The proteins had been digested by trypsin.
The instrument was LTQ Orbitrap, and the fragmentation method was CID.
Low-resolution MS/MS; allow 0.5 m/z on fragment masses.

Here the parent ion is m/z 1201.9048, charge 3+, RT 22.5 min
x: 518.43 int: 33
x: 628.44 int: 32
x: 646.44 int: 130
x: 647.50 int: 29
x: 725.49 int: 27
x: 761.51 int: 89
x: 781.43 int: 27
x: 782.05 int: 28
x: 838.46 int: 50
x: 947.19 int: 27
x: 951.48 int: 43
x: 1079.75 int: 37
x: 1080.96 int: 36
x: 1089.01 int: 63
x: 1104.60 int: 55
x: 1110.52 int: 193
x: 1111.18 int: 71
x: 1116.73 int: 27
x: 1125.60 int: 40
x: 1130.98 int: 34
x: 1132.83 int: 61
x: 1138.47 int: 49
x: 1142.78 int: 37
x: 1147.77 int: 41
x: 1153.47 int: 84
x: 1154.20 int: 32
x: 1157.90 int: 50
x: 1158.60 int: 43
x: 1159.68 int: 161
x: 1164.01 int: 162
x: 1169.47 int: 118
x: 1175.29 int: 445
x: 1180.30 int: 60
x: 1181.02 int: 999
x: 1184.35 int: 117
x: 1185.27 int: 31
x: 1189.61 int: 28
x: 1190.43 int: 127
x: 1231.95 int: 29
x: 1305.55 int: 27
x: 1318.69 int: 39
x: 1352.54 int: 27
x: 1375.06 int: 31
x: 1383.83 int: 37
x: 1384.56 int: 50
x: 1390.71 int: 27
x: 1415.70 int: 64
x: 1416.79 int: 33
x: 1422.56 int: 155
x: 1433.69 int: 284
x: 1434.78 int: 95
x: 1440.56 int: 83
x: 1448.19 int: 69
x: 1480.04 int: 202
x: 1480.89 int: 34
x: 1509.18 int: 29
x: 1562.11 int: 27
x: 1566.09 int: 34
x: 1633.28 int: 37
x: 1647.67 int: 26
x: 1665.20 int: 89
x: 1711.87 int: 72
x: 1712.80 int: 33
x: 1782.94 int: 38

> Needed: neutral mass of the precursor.
Result 3602.693 Da; calc: (m/z − 1.00728) × 3.

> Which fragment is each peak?
y5+ 646.44 | y6+ 761.51 | y13+ 1433.69 | y14++ 781.43 | y17++ 947.19 | y21++ 1189.61 | y24++ 1383.83 | y25++ 1440.56 | y27++ 1566.09 | y30+++ 1164.01 | b6+ 725.49 | b7+ 838.46 | b8+ 951.48 | b9+ 1079.75 | b14+ 1711.87 | b15+ 1782.94 | b25++ 1422.56 | b26++ 1480.04 | b29++ 1665.20 | b29+++ 1110.52 | b30+++ 1153.47 | y5-H2O+ 628.44 | y13-H2O+ 1415.70 | y21-H2O++ or y21-NH3++ 1181.02 | y5+ 13C 647.50 | y13-H2O+ 13C 1416.79 | y13+ 13C 1434.78 | b14+ 13C 1712.80

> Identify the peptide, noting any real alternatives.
{"DVMQNHLLQM[+15.9949]LC[+57.0215]LVAMEKPASTNSDDVRDEK": "98%"}

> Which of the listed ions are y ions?
y5, y6, y13, y14, y17, y21, y24, y25, y27 and y30.